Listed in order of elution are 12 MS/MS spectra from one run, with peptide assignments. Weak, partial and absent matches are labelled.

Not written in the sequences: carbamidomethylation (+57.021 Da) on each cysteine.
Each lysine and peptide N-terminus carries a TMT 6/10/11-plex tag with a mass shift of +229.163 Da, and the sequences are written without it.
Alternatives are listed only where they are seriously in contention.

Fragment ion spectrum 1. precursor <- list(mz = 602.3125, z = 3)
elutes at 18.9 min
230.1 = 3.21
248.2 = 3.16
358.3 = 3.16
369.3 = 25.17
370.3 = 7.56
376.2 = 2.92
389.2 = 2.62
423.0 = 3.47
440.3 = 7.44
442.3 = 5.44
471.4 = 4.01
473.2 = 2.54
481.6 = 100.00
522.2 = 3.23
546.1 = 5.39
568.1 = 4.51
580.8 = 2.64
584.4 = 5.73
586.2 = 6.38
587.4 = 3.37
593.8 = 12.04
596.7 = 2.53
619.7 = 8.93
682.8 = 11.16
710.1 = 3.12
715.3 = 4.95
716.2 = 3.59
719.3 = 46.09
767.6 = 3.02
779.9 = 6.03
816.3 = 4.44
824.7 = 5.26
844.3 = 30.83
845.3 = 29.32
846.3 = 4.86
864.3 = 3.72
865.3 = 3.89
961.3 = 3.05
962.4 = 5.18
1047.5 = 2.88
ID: AGPMEEPPQAQAPPR [0.99]
PTMs: only the fixed ones
Calculated monoisotopic mass: 1803.9141 Da
Precursor mass error: +0.9 ppm
Explained intensity: 62%
Backbone bonds with an ion: 7 of 14
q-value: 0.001
Specificity: one end was not made by the enzyme
Ion assignments:
mz,ion
481.6,y9^2
719.3,b12^2
844.3,b6
369.3,y3
619.7,b10^2
370.3,y3 iso1
440.3,y4
586.2,b4
715.3,b5
864.3,y8
961.3,y9

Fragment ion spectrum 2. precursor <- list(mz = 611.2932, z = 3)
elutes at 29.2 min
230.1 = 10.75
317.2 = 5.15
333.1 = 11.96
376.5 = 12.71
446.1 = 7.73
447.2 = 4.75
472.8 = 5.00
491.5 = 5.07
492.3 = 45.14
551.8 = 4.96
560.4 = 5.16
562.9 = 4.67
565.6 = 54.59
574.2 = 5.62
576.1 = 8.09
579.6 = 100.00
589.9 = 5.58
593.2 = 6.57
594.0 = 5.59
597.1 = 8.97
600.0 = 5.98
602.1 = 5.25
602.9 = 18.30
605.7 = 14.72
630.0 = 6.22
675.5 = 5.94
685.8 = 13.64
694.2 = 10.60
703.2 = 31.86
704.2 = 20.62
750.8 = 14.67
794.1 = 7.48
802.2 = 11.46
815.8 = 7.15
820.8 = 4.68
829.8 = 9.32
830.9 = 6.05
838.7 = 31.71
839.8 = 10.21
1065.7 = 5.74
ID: SEQEFQEQLESAR with a sodium ion in place of a proton (+21.982 Da); the site is not settled [0.90]
Ion assignments:
mz,ion
565.6,y9^2 or b7^2
703.2,b4 or y6
750.8,b10^2
685.8,b9^2
333.1,y3
694.2,y11^2
829.8,b12^2
446.1,b2
630.0,y10^2
574.2,b3
317.2,b1
491.5,y8^2

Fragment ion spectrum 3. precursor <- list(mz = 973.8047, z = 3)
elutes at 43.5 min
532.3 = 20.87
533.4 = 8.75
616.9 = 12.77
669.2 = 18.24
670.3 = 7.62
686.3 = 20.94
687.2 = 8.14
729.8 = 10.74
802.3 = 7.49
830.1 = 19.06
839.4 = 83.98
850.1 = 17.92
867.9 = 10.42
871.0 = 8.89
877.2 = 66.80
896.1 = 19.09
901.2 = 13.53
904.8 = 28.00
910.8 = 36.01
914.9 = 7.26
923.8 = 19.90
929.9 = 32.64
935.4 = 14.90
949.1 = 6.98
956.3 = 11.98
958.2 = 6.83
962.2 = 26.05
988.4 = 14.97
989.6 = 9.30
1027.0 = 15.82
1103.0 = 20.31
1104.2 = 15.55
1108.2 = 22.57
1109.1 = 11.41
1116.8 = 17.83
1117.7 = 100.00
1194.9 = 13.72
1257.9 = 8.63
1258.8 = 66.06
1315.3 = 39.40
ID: unidentified

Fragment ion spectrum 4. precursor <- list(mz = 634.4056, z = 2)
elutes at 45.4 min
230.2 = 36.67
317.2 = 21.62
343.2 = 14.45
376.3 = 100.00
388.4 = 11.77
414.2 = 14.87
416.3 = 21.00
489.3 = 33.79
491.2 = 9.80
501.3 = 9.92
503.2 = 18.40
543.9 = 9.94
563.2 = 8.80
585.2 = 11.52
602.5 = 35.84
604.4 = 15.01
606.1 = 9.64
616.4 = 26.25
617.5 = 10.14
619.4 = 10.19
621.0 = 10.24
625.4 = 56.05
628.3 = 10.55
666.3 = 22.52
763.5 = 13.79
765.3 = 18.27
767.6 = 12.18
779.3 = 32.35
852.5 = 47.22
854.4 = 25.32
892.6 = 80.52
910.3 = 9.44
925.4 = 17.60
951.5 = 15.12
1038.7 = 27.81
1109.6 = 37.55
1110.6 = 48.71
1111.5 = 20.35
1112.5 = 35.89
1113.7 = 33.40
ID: SVSYLLK [0.99]
PTMs: only the fixed ones
Calculated monoisotopic mass: 1266.7953 Da
Precursor mass error: +1.0 ppm
Explained intensity: 51%
Backbone bonds with an ion: 6 of 6
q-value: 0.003
Specificity: one end was not made by the enzyme
Ion assignments:
mz,ion
376.3,y1
892.6,b6
625.4,parent-18^2
852.5,y5
602.5,y3
489.3,y2
779.3,b5
666.3,b4
317.2,b1
416.3,b2
503.2,b3
765.3,y4
951.5,y6
388.4,a2

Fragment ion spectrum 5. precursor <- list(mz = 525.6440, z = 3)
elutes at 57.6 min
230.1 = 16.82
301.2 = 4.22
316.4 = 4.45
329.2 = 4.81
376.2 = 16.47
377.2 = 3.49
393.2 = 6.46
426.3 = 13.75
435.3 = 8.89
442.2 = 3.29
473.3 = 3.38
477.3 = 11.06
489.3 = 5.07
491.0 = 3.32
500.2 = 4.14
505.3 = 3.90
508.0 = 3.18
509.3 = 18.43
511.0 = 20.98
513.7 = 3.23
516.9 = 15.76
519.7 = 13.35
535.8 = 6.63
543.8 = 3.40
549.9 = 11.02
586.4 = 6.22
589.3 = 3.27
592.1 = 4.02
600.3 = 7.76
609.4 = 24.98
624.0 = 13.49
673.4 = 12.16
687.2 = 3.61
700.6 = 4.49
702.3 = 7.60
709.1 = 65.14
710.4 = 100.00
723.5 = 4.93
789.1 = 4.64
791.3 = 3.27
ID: VLTSGIFETK and a sodium ion in place of a proton (+21.982 Da), position not fixed by the fragments [0.90]
Ion assignments:
mz,ion
376.2,y1
516.9,y7^2
624.0,y9^2
519.7,parent-18^3
477.3,y2
549.9,b8^2
600.3,b9^2
329.2,b1
301.2,a1
377.2,y1 iso1
473.3,y6^2
442.2,b2

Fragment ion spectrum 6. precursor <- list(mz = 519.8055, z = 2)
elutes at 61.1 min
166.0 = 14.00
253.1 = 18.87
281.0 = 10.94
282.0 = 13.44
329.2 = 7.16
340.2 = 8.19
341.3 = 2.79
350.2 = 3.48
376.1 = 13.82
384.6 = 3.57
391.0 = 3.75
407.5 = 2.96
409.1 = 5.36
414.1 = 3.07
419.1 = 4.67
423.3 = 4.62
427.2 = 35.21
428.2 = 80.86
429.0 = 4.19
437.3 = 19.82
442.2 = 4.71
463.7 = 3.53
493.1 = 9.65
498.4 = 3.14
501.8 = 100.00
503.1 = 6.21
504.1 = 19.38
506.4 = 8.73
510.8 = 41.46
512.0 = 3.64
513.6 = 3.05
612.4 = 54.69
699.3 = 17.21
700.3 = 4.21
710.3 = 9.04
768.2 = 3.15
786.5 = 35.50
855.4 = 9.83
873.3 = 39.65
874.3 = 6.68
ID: VLGLSSSF [0.99]
PTMs: only the fixed ones
Calculated monoisotopic mass: 1037.5960 Da
Precursor mass error: +0.4 ppm
Explained intensity: 48%
Backbone bonds with an ion: 6 of 7
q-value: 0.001
Specificity: one end was not made by the enzyme
Ion assignments:
mz,ion
612.4,b4
510.8,parent-18^2
873.3,b7
786.5,b6
427.2,y4
253.1,y2
699.3,b5
166.0,y1
855.4,b7-18
710.3,y7
340.2,y3
329.2,b1
874.3,b7 iso1
409.1,y4-18
442.2,b2
700.3,b5 iso1

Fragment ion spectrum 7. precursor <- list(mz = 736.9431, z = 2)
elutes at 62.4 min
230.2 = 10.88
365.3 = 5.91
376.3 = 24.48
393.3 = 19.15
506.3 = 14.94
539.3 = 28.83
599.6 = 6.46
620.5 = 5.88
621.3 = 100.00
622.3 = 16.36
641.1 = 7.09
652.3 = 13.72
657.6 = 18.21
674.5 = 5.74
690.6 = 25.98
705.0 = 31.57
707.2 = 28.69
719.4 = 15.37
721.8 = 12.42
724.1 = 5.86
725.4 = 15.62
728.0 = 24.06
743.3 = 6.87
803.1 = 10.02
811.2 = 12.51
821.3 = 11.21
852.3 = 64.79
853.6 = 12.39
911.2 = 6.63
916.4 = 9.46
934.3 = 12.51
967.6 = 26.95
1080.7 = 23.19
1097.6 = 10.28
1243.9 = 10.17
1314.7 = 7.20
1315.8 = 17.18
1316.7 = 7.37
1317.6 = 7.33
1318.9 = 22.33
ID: YLDISLYK [0.99]
PTMs: only the fixed ones
Calculated monoisotopic mass: 1471.8692 Da
Precursor mass error: +1.7 ppm
Explained intensity: 57%
Backbone bonds with an ion: 6 of 7
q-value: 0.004
Specificity: one end was not made by the enzyme
Ion assignments:
mz,ion
621.3,b3
852.3,y5
539.3,y2
967.6,y6
376.3,y1
728.0,parent-18^2
1080.7,y7
393.3,b1
622.3,b3 iso1
506.3,b2
652.3,y3
934.3,b6
821.3,b5
1097.6,b7
916.4,b6-18
365.3,a1

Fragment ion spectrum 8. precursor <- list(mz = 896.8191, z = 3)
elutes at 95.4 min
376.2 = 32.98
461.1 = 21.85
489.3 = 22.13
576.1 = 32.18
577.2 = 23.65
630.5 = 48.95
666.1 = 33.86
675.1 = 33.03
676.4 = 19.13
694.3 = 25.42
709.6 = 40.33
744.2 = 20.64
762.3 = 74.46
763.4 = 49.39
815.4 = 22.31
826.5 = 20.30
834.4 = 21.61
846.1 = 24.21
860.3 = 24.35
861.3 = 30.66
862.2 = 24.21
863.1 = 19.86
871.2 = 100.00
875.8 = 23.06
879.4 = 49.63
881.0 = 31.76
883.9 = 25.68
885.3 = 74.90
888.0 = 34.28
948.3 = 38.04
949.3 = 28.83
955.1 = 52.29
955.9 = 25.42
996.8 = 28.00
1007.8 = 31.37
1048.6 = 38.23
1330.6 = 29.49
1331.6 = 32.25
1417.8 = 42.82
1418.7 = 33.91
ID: LN(+0.98)VTSTWNLASPLLSVSVDGTQR [0.60]; alternatively LNVTSTWN(+0.98)LASPLLSVSVDGTQR [0.25]; alternatively another sequence or form [0.15]
These differ only in where the modification sits.
Ion assignments, taking the likeliest candidate:
mz,ion
871.2,b14^2
762.3,y7
955.1,b16-18^2
1417.8,b11
709.6,b11^2
948.3,y9
1418.7,b11 iso1
675.1,y6
576.1,y5
1007.8,b17^2
861.3,y8
1330.6,b10
949.3,y9 iso1
461.1,y4
744.2,y7-18

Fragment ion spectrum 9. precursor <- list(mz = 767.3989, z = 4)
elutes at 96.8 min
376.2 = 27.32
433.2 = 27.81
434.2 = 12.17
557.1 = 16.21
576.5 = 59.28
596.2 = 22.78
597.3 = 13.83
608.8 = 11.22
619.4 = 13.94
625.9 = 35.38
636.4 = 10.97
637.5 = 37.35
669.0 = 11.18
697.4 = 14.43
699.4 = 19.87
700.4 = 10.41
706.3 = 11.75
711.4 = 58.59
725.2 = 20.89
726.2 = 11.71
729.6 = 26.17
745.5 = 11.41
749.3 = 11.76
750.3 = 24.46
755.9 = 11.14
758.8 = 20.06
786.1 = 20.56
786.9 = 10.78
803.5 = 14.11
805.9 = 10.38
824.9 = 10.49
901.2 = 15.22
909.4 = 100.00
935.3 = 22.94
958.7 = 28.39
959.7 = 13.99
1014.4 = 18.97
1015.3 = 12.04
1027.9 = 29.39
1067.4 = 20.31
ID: DPDVNMLHVFVLGEWQPIEYGK, carrying a sodium ion in place of a proton (+21.982 Da) at an undetermined site [0.90]
Ion assignments:
mz,ion
909.4,b14^2 or y13^2
576.5,b8^2
625.9,b9^2
433.2,y2
376.2,y1
935.3,y6
596.2,y3
725.2,y4
699.4,b10^2
1014.4,b7
557.1,b3
901.2,b6
1015.3,b7 iso1
726.2,y4 iso1
824.9,b13-18^2

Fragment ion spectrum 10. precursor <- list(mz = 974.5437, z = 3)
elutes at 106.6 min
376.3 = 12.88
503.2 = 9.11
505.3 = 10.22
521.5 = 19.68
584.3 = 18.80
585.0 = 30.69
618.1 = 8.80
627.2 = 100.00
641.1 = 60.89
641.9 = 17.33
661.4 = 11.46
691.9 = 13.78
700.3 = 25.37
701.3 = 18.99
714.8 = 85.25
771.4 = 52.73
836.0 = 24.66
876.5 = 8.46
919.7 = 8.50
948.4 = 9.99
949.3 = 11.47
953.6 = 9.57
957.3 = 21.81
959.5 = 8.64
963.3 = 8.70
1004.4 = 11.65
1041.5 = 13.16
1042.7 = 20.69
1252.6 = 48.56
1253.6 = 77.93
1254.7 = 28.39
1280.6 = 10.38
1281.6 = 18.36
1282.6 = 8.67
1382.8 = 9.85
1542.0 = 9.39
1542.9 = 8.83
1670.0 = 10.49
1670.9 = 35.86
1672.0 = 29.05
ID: SIIYGLQYLFLEPNPEDPLNK [0.90]
PTMs: only the fixed ones
Calculated monoisotopic mass: 2920.5992 Da
Precursor mass error: +3.4 ppm
Explained intensity: 45%
Backbone bonds with an ion: 10 of 20
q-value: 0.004
Specificity: one end was not made by the enzyme
Ion assignments:
mz,ion
627.2,y9^2
714.8,b10^2
771.4,b11^2
1252.6,y9
700.3,y4
521.5,y7^2
584.3,b8^2
1041.5,y7
376.3,y1
1004.4,b7
1670.0,b12
1280.6,b9
959.5,y14^2
876.5,b6

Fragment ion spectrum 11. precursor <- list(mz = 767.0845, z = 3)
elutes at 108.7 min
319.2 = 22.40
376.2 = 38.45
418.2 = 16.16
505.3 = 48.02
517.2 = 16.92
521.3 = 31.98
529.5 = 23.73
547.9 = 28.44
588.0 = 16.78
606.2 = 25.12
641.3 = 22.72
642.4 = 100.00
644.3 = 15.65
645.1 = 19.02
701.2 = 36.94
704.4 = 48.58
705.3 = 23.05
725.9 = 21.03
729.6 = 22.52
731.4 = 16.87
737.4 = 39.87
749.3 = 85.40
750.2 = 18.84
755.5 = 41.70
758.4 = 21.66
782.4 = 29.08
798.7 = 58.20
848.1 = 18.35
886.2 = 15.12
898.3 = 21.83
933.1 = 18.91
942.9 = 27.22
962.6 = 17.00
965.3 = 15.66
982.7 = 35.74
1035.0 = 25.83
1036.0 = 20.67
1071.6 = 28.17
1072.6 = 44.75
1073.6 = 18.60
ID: WLLAEMLGDLSDSQLK, carrying a sodium ion in place of a proton (+21.982 Da) at an undetermined site [0.40]; alternatively GETALHRACINNQVEK at M+1 [0.10]; alternatively another sequence or form [0.50]
Different peptides fit this precursor.
Ion assignments, taking the likeliest candidate:
mz,ion
642.4,b3
798.7,b12^2
704.4,y4
376.2,y1
942.9,y15^2
529.5,b2
705.3,y4 iso1
641.3,b9^2
729.6,y11^2
962.6,b15^2
886.2,y14^2

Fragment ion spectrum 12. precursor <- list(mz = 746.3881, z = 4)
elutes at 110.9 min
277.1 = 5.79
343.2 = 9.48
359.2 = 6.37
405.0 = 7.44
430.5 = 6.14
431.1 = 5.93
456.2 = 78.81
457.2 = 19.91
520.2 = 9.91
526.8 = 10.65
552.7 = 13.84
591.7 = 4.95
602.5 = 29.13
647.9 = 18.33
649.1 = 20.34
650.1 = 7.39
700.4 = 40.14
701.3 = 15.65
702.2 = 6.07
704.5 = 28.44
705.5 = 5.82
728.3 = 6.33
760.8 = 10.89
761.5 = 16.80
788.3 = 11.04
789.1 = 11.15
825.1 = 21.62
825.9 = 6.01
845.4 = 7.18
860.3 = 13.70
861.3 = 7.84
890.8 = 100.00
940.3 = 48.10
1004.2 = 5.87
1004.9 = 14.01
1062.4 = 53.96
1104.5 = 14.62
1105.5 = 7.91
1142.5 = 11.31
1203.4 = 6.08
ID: IIPFCDEVMQLLLENLGNENVHR [0.99]
PTMs: only the fixed ones
Calculated monoisotopic mass: 2981.5306 Da
Precursor mass error: -2.4 ppm
Explained intensity: 81%
Backbone bonds with an ion: 14 of 22
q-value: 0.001
Specificity: one end was not made by the enzyme
Ion assignments:
mz,ion
890.8,y15^2
456.2,b2
1062.4,y18^2
940.3,y16^2
700.4,b4
602.5,b8^2
704.5,y12^2
825.1,y14^2
457.2,b2 iso1
647.9,y11^2
701.3,b4 iso1
1104.5,b7
1004.9,y17^2
552.7,b7^2
860.3,b5
1142.5,y19^2
788.3,b11^2
760.8,y13^2
526.8,y9^2
343.2,b1
1105.5,b7 iso1
861.3,b5 iso1
277.1,b3^2
591.7,y10^2

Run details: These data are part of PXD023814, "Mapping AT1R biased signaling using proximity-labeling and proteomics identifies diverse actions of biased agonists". Sample source (organism): Homo sapiens. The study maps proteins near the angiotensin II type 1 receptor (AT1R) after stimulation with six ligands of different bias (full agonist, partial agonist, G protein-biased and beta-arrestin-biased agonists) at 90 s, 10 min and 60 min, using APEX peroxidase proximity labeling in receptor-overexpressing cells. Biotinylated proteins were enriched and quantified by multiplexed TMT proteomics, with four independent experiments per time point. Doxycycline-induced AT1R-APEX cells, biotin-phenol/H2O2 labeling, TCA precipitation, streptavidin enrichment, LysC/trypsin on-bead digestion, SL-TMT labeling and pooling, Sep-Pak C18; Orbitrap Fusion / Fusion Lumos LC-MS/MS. Conditions of this sample: material: cells (streptavidin-enriched proximity-labeled proteins); genotype: doxycycline-inducible AT1R-APEX overexpression; extract: biotin-streptavidin enrichment; method: TMT multiplexed labeling, Orbitrap. Cleavage enzyme: trypsin. Fragmented using CID. The fragment scans are low resolution (about ±0.5 m/z).